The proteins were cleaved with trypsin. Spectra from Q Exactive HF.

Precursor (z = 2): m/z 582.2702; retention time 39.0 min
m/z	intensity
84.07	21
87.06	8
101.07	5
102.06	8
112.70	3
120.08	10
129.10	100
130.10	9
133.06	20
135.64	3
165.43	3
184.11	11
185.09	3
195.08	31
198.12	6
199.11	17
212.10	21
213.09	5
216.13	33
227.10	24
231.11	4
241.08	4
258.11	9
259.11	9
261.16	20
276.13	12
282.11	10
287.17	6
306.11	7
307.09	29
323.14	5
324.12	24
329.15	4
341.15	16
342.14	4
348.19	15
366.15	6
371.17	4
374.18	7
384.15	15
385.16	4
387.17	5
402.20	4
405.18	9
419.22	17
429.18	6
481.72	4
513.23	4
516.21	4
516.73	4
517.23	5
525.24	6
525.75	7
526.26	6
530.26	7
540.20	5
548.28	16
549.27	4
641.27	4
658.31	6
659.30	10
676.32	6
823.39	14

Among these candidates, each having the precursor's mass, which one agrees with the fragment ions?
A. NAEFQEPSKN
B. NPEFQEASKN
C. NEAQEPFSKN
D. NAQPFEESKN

Answer B: NPEFQEASKN.

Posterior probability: 99%
Annotation: 195.08 = b2-NH3; 324.12 = b3-NH3; 212.10 = b2; 133.06 = y1; 261.16 = y2; 419.22 = y4; 548.28 = y5; 341.15 = b3; 348.19 = y3; 823.39 = y7; 184.11 = a2; 659.30 = y6-NH3; 120.08 = Imm-F; 405.18 = EFQ internal; 87.06 = a1; 102.06 = Imm-E; 530.26 = y5-H2O; 676.32 = y6; 525.24 = y9++; 287.17 = ASK internal; 658.31 = y6-H2O; 517.23 = y9-NH3++ isotope; 387.17 = EFQ-H2O internal; 323.14 = b3-H2O; 101.07 = Imm-Q; 402.20 = y4-NH3; 516.73 = y9-NH3++